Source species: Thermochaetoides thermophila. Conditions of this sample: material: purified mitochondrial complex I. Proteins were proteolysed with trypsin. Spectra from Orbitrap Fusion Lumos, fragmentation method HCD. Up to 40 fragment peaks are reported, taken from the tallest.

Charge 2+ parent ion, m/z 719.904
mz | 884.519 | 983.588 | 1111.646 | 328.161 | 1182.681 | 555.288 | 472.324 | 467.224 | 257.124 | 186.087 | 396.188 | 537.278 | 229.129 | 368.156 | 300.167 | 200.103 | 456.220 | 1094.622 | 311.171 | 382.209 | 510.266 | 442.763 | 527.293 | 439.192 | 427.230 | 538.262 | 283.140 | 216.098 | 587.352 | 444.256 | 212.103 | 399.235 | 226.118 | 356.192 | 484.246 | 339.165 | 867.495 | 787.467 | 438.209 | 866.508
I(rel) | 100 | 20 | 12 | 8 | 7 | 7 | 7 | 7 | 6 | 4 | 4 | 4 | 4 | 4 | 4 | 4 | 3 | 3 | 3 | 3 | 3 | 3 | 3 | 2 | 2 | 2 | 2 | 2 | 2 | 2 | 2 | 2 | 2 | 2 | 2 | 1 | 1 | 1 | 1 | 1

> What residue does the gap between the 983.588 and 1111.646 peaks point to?
The gap amounts to 128.058; the matching residue is glutamine (Q) at residue mass 128.059.

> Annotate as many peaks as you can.
472.324 is y4; 587.352 is y5; 787.467 is y7; 884.519 is y8; 442.763 is y8 2+; 983.588 is y9; 1111.646 is y10; 1182.681 is y11; 186.087 is b3; 257.124 is b4; 328.161 is b5; 456.220 is b6; 555.288 is b7; 866.508 is y8-H2O; 867.495 is y8-NH3; 1094.622 is y10-NH3; 438.209 is b6-H2O; 439.192 is b6-NH3; 537.278 is b7-H2O; 538.262 is b7-NH3; 229.129 is a4; 300.167 is a5; 527.293 is a7; 200.103 is int AQ

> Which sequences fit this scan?
GAGAAQVPTVDAIIR, high

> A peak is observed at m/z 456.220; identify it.
The m/z 456.220 peak is b6, meaning the first 6 residues (GAGAAQ), charge 1+.

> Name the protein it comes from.
Nucleoporin NUP159 (NUP159, G0SBS8, Chaetomium thermophilum), residues 1321 to 1335.

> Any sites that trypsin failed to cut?
There are none.

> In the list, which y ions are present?
y4, y5, y7, y8, y9, y10 and y11.